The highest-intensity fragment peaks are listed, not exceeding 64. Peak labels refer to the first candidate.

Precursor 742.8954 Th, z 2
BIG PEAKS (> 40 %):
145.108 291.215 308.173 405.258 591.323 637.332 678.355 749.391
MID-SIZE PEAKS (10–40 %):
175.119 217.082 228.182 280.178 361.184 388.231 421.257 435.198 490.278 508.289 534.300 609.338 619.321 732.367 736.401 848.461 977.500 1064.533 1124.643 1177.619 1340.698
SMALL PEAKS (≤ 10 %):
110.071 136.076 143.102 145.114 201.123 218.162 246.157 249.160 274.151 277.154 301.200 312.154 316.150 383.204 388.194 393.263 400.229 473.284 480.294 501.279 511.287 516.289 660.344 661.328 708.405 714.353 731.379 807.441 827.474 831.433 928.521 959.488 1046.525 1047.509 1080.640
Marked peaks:
* 291.215 = y1 +K[iTRAQ4plex]
* 405.258 = y2 +N
* 534.300 = y3 +E
* 591.323 = y4 +G
* 678.355 = y5 +S
* 749.391 = y6 +A
* 848.461 = y7 +V
* 977.500 = y8 +E
* 1064.533 = y9 +S
* 1177.619 = y10 +L
* 308.173 = b1 +[iTRAQ4plex]-Y
* 421.257 = b2 +L
* 508.289 = b3 +S
* 637.332 = b4 +E
* 736.401 = b5 +V
* 807.441 = b6 +A
* 388.231 = y2-NH3
* 516.289 = y3-H2O
* 660.344 = y5-H2O
* 661.328 = y5-NH3
* 731.379 = y6-H2O
* 732.367 = y6-NH3
* 831.433 = y7-NH3
* 959.488 = y8-H2O
* 1046.525 = y9-H2O
* 1047.509 = y9-NH3
* 490.278 = b3-H2O
* 619.321 = b4-H2O
* 280.178 = a1
* 393.263 = a2
* 480.294 = a3
* 609.338 = a4
* 708.405 = a5
* 201.123 = LS internal
* 217.082 = SE internal
* 316.150 = SEV internal
* 136.076 = Y immonium
* 145.108 = tag ion
First choice: [iTRAQ4plex]-YLSEVASGENK[iTRAQ4plex] [high, 99%]
PTMs: an iTRAQ 4-plex tag on the N-terminus and an iTRAQ 4-plex tag on K11
Protein's organism: Mus musculus

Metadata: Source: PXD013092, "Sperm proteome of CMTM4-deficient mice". Sampled organism(s): Mus musculus. Recorded for this sample: material: sperm; itraq mix: Cmtm4 knockout and wild type. The digesting enzyme was trypsin. The spectra were recorded on Q Exactive.